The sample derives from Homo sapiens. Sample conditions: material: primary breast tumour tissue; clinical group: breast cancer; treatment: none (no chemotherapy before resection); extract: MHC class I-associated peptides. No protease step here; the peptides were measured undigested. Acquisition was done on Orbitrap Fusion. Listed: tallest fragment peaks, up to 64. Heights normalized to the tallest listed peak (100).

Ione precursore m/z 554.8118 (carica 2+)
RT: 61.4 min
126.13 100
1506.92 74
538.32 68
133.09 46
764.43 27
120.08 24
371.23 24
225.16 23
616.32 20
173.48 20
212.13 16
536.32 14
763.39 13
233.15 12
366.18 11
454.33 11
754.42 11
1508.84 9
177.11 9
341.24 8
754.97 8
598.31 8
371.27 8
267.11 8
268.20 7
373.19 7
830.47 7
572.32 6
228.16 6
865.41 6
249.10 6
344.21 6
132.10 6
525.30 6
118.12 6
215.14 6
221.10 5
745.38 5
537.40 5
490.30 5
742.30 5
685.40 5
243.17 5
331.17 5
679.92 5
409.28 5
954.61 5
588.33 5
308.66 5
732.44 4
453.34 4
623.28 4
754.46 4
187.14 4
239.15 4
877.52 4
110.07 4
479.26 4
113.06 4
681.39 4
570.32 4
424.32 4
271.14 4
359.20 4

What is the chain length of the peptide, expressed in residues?
It contains 9 residues.

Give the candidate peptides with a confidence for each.
- EHVLHFITI (0.99)

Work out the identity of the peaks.
imm. H 110.07 | imm. F 120.08 | y1 132.10 | y2-H2O 215.14 | y2 233.15 | b2-H2O 249.10 | b2 267.11 | b5 2+ 308.66 | b3 366.18 | b6-H2O 2+ 373.19 | b4 479.26 | a5 588.33 | b5-H2O 598.31 | b5 616.32 | b6-H2O 745.38 | b6 763.39

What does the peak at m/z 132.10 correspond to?
Peak m/z 132.10 -> y1: the last residue (I), charge 1+.

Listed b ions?
b2, b3, b4, b5 and b6.

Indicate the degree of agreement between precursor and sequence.
A theoretical m/z of 554.8111 puts the error at +1.2 ppm.